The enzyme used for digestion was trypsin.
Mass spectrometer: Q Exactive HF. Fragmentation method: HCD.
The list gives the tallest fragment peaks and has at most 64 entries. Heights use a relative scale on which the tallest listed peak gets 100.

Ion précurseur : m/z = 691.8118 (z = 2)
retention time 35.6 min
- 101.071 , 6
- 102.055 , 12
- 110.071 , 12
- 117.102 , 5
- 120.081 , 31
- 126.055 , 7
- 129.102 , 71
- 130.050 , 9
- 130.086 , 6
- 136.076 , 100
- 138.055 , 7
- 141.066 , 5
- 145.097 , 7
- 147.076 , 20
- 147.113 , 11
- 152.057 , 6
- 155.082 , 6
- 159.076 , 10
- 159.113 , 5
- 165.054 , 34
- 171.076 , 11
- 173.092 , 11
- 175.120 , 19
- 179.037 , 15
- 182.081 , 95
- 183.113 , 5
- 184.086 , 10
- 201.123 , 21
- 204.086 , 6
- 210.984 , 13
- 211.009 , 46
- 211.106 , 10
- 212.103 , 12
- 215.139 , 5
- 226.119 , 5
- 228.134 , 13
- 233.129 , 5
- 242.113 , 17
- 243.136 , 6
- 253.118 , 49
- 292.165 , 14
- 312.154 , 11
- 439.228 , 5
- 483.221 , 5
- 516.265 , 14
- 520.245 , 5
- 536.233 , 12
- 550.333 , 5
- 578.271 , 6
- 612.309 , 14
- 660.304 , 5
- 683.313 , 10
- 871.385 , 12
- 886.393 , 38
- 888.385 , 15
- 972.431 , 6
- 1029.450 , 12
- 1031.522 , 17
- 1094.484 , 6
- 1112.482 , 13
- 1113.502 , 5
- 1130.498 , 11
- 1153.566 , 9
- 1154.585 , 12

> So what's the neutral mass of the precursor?
Computed: 1381.609 Da. Method: (m/z − 1.00728) × 2.

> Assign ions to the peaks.
imm(Y) 136.076 | y1 182.081 | y2 253.118 | imm(F) 120.081 | b2 292.165 | b10-H2O 1112.482 | b7 871.385 | imm(E) 102.055 | b9 1029.450 | b4 536.233 | b10 1130.498 | b8 972.431

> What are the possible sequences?
1) YKEDFSTTGTAY (prob. 99%)

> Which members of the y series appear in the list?
y1 and y2.